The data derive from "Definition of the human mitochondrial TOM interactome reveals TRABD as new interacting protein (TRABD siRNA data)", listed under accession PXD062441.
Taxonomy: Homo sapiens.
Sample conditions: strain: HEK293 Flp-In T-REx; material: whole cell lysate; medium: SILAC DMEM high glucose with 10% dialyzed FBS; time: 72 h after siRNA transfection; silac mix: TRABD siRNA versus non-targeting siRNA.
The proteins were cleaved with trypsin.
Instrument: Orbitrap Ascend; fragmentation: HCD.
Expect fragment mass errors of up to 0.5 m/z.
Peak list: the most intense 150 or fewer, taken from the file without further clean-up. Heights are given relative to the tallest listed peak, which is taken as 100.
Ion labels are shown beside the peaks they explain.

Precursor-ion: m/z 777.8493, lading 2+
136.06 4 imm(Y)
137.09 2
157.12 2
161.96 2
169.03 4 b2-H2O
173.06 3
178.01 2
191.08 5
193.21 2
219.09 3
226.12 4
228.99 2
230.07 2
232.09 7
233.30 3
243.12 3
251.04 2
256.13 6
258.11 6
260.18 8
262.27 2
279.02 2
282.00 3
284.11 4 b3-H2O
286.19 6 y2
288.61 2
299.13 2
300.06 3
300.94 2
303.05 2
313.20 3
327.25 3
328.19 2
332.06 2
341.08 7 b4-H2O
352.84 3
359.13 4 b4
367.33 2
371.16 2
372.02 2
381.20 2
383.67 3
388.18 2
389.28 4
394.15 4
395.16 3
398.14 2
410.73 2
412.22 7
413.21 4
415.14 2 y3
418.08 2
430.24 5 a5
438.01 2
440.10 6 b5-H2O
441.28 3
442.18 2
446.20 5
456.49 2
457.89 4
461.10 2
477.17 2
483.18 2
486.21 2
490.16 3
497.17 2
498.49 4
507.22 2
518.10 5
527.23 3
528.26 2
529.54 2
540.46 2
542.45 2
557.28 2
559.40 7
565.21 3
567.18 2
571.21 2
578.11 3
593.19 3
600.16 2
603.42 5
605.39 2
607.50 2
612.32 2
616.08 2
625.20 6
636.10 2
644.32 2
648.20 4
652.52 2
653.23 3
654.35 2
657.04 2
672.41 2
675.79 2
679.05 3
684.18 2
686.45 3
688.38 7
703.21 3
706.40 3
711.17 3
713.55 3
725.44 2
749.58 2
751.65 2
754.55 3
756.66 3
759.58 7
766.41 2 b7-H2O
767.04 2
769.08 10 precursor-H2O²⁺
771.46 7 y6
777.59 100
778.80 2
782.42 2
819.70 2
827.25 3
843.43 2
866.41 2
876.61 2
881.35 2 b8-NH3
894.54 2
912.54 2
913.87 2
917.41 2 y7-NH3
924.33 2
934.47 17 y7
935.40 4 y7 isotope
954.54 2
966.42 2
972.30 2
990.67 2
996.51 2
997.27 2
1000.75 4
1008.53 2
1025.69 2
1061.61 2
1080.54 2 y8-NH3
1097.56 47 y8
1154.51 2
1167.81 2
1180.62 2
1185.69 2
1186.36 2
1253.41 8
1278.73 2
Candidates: {"EGDGVYYNELETR(+10.01)": "99%"}
Modifications: a heavy SILAC label on R13
Molecular formula: C60[13C]6H97N13[15N]4O26
Calculated monoisotopic mass: 1553.6873 Da
Mass error: -2.1 ppm
Intensity explained: 23%
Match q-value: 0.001
Taxon: Homo sapiens
Precursor neutral mass: 1553.684 Da